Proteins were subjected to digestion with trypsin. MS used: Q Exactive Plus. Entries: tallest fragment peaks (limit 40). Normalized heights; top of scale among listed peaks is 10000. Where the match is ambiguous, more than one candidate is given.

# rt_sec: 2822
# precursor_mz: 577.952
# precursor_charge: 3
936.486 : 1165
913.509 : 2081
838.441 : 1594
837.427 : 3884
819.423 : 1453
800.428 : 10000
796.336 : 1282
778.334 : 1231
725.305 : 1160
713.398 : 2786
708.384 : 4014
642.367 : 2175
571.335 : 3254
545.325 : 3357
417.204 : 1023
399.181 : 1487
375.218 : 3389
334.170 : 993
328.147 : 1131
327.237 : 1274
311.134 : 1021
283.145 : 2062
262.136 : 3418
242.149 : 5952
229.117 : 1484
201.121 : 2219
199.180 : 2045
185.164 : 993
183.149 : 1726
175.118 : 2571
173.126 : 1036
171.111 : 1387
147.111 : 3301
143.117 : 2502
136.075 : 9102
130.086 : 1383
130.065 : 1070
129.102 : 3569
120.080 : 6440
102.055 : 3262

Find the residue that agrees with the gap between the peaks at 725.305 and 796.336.
The interval measures 71.031 and matches alanine (A), residue mass 71.037.

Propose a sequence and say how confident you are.
YFSPTEAVEYGIIDK - 99%

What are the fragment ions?
147.111: y1 +K; 262.136: y2 +D; 375.218: y3 +I; 545.325: y5 +GI; 708.384: y6 +Y; 837.427: y7 +E; 936.486: y8 +V; 311.134: b2 +YF; 725.305: b6; 796.336: b7 +A; 129.102: y1-H2O; 130.086: y1-NH3; 819.423: y7-H2O; 778.334: b7-H2O; 283.145: a2; 143.117: int(AV-CO); 171.111: int(AV); 201.121: int(VE-CO); 229.117: int(VE); 328.147: int(PTE); 334.170: int(YGI); 399.181: int(PTEA); 102.055: imm(E); 120.080: imm(F); 136.075: imm(Y)

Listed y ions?
y1, y2, y3, y5, y6, y7 and y8.

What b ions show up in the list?
b2, b6 and b7.

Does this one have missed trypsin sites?
It has none.